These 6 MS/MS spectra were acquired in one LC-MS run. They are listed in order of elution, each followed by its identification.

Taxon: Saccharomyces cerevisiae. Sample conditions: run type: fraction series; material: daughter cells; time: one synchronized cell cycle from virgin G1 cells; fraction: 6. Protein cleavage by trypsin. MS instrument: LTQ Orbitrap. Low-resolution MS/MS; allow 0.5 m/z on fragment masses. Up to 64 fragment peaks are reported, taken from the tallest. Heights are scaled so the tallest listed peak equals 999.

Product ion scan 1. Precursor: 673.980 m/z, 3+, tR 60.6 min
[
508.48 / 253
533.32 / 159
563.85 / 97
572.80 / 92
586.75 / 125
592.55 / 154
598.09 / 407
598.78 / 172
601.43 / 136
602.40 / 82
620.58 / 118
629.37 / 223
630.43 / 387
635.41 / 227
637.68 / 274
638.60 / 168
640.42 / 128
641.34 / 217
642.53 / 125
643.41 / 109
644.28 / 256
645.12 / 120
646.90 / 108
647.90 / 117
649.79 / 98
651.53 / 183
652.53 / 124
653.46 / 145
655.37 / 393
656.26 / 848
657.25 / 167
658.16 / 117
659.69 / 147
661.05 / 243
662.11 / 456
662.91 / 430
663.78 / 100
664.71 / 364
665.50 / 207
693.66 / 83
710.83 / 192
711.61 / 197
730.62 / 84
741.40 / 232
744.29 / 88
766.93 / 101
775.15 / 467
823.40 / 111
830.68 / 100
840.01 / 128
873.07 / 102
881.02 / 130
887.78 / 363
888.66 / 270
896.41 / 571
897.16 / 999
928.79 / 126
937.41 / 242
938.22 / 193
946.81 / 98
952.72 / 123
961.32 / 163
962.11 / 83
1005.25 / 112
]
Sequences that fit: {"VENEKFEENC(cam)AHSWIK": "very strong"}
Chemical formula: C88H130N24O29S | Bond coverage: 9 of 15 | Species: Saccharomyces cerevisiae | Neutral mass: 2018.918 Da
Peak labels:
ion	m/z
y(8)^2	508.48
y(4)	533.32
y(9)^2	572.80
y(14)^3	598.09
b(10)^2	640.42
y(11)^2	710.83
y(6)	741.40
b(12)^2	744.29
y(12)^2	775.15
b(14)^2	881.02
y(14)^2	896.41
b(15)^2	937.41

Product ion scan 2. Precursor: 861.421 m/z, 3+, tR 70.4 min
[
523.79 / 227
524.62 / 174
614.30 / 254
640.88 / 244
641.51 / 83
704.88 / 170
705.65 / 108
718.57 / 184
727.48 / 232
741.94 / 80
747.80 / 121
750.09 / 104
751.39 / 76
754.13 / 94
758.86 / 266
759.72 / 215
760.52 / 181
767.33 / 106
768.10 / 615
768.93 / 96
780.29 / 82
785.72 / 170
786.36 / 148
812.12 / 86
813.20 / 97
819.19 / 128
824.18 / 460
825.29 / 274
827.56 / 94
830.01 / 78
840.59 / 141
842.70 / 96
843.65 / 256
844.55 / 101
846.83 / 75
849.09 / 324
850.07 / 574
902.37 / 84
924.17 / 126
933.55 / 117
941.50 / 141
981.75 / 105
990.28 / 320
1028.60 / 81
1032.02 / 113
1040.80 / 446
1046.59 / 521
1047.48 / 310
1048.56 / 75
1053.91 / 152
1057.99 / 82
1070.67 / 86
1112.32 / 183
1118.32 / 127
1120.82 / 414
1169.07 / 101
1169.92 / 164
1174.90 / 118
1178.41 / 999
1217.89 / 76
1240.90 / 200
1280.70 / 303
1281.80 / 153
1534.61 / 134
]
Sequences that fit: {"LNDC(cam)TNEAQQKPLETLIHENSK": "very strong"}
Chemical formula: C107H176N32O40S | Bond coverage: 15 of 21 | Species: Saccharomyces cerevisiae | Neutral mass: 2581.241 Da
Peak labels:
ion	m/z
y(5)	614.30
y(11)^2	640.88
y(12)^2	704.88
b(6)	718.57
y(6)	727.48
y(19)^3 or b(13)-H2O^2	747.80
y(21)^3 or y(14)-H2O^2	824.18
y(7)	840.59
y(8)	941.50
y(17)^2	990.28
y(18)^2	1040.80
b(9)	1046.59
b(9) isotope	1047.48
b(18)^2	1053.91
y(9)	1070.67
b(19)^2	1118.32
y(19)^2	1120.82
y(20)^2	1178.41
y(11)	1280.70
y(11) isotope	1281.80

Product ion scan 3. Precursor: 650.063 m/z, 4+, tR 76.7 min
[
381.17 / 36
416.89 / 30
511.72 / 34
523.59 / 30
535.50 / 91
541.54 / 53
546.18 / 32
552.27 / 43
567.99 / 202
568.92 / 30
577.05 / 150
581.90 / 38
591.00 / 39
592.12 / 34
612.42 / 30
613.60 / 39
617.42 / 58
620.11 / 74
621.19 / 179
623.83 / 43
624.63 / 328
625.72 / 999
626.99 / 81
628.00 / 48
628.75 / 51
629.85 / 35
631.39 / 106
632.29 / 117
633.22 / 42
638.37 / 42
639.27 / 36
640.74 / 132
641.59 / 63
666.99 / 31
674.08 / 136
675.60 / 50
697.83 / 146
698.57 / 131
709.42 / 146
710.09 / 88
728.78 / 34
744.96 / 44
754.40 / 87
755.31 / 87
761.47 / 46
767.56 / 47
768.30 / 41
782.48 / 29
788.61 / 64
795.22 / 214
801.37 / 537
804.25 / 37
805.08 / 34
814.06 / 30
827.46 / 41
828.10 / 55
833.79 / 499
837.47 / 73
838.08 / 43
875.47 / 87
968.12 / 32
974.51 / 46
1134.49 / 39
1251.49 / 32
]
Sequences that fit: {"VPTVEHEDDSAAVIC(cam)VNGSHVSFK": "strong"}
Chemical formula: C111H173N31O39S | Bond coverage: 12 of 23 | Neutral mass: 2596.223 Da
Peak labels:
ion	m/z
y(10)^2	567.99
y(11)^2	624.63
y(12)^2	674.08
y(13)^2	709.42
y(14)^2	744.96
y(7)	761.47
y(15)^2	788.61
y(22)^3	801.37
y(23)^3	833.79
y(8)	875.47
y(18)^2	968.12
y(9)	974.51
y(10)	1134.49
b(12)	1251.49

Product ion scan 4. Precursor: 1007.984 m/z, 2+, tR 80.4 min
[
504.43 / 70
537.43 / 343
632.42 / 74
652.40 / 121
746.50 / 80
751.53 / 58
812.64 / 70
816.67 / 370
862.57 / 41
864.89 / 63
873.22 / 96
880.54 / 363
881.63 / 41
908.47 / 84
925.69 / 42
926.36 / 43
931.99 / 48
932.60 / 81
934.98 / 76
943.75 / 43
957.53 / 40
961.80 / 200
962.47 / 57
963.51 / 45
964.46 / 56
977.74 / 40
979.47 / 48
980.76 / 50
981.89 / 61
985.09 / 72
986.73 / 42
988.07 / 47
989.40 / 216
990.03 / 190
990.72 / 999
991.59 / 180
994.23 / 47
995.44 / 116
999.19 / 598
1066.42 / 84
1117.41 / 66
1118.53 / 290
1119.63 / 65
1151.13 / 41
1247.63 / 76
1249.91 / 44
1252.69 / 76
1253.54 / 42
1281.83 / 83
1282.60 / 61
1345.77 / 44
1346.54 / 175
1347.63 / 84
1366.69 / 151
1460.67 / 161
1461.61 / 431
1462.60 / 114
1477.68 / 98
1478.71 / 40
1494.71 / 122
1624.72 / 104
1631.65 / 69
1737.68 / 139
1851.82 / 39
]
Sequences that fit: {"QAAIHQNWADEVDYLNK": "very strong"}
Chemical formula: C89H131N25O29 | Bond coverage: 12 of 16 | Species: Saccharomyces cerevisiae | Neutral mass: 2013.953 Da
Peak labels:
ion	m/z
b(5)-NH3	504.43
y(4)	537.43
b(6)-NH3	632.42
y(5)	652.40
b(7)-NH3	746.50
y(6)	751.53
y(13)^2	816.67
y(7)-H2O	862.57
y(14)^2	873.22
y(7)	880.54
y(7) isotope	881.63
y(15)^2	908.47
b(8)-NH3	932.60
y(8)	995.44
precursor-H2O^2	999.19
y(9)	1066.42
b(10)-NH3	1118.53
b(10)-NH3 isotope	1119.63
b(11)-NH3	1247.63
y(10)	1252.69
y(10) isotope	1253.54
b(12)-H2O	1345.77
y(11)	1366.69
b(13)-H2O	1460.67
b(13)-NH3	1461.61
b(13)-NH3 isotope	1462.60
y(12)-NH3	1477.68
b(13)	1478.71
y(12)	1494.71
b(14)-NH3	1624.72
b(16)-NH3	1851.82

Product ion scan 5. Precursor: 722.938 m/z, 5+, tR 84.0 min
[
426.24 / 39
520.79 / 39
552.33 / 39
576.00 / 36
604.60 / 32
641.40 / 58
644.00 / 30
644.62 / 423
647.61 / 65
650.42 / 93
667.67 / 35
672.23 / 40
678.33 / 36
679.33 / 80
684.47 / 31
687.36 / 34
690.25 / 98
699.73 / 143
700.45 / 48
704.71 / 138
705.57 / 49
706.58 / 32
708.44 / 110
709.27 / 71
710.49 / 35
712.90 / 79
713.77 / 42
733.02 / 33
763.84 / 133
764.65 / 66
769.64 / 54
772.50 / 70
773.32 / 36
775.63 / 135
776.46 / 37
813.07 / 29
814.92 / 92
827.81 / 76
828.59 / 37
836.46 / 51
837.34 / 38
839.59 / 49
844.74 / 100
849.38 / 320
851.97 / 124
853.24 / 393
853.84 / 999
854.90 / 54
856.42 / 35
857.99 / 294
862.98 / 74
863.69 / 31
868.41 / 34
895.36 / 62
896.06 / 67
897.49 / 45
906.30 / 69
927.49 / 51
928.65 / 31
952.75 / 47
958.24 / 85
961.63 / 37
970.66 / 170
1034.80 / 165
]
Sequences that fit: {"SLGNHVMGMIEDDHSTSQQQQPLDFTSEHTLK": "strong"}
Chemical formula: C151H236N44O55S2 | Bond coverage: 8 of 31 | Species: Saccharomyces cerevisiae | Neutral mass: 3609.654 Da
Peak labels:
ion	m/z
y(11)^2	644.62
b(19)^3	690.25
y(12)^2	708.44
b(21)^3	775.63
y(21)^3	814.92
b(16)-H2O^2	853.84
y(22)^3	857.99
b(9)	927.49
b(9) isotope	928.65
y(25)^3	958.24
b(18)^2	970.66
b(19)^2 or y(27)^3	1034.80

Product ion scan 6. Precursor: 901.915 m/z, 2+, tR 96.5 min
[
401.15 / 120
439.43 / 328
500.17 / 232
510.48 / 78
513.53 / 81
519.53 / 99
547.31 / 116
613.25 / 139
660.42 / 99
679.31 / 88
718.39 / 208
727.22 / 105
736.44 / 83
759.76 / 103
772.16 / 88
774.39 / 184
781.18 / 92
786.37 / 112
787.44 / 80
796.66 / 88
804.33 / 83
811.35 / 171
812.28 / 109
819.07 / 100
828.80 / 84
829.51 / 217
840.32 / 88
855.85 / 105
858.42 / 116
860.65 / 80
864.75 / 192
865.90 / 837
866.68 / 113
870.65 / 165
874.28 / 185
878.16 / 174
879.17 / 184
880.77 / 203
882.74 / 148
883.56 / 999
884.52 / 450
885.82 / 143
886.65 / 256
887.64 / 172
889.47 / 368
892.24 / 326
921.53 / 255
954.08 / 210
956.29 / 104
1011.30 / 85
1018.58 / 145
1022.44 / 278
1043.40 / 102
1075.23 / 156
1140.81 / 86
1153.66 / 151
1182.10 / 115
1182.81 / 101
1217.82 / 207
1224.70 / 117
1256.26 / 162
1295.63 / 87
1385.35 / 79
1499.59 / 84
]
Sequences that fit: {"C(cam)VTFAAMTFNIENER": "very strong"}
Chemical formula: C77H119N21O25S2 | Bond coverage: 10 of 14 | Species: Saccharomyces cerevisiae | Neutral mass: 1801.815 Da
Peak labels:
ion	m/z
y(3)-NH3	401.15
y(4)	547.31
y(5)	660.42
y(6)	774.39
b(7)	781.18
y(7)	921.53
b(9)-H2O	1011.30
y(8)	1022.44
y(9)	1153.66
y(10)	1224.70
y(11)	1295.63
b(12)	1385.35
b(13)	1499.59